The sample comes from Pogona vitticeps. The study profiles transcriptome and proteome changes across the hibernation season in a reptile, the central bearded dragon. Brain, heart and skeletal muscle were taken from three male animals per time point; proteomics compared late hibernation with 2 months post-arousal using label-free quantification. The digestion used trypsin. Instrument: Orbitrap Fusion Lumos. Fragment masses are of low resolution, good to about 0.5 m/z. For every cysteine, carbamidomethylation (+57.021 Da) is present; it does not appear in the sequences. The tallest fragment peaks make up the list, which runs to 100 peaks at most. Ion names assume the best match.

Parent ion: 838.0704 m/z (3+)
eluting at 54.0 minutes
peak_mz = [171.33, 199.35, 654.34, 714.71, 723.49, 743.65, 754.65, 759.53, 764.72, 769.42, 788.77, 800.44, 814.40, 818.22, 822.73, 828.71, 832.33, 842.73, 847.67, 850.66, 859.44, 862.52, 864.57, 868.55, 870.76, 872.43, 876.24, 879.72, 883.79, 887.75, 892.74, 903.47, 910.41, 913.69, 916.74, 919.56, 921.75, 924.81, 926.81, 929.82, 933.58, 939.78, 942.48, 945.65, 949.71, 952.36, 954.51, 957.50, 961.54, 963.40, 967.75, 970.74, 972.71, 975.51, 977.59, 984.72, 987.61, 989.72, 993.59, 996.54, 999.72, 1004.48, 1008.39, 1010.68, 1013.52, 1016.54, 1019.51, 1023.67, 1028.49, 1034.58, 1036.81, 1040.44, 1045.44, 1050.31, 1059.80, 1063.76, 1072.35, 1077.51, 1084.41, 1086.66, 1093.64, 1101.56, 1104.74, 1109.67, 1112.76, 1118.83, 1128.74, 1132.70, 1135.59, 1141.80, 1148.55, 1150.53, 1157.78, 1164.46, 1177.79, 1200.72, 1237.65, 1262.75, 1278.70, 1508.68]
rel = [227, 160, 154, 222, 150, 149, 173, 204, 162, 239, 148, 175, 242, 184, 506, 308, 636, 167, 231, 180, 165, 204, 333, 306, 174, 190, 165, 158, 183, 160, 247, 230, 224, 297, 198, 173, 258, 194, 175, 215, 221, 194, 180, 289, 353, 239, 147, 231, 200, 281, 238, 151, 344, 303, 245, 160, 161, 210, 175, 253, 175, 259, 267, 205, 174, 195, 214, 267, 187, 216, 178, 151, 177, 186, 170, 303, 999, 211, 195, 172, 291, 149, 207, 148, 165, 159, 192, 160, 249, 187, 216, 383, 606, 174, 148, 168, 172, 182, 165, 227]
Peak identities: b2 199.35, y5 654.34, y6 769.42, b15^2 822.73, precursor-H2O^3 832.33, b8-NH3 859.44, y7 868.55, b16^2 872.43, y15^2 892.74, y16^2 949.71, y8 996.54, b9 1004.48, y17^2 1023.67, y18^2 1072.35, y9 1093.64, y10 1150.53, y20^2 1157.78, y11 1278.70, y13 1508.68
Plausible peptides: {"VVGNPFDFKTEQGPQVDESQYK": "99%"}
Chemical formula: C112H166N28O38 | Monoisotopic mass: 2511.1918 Da | Error: -1.0 ppm | Share of listed intensity explained: 28% | Cleavages seen: 13 of 21 | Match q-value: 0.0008 | Organism: Pogona vitticeps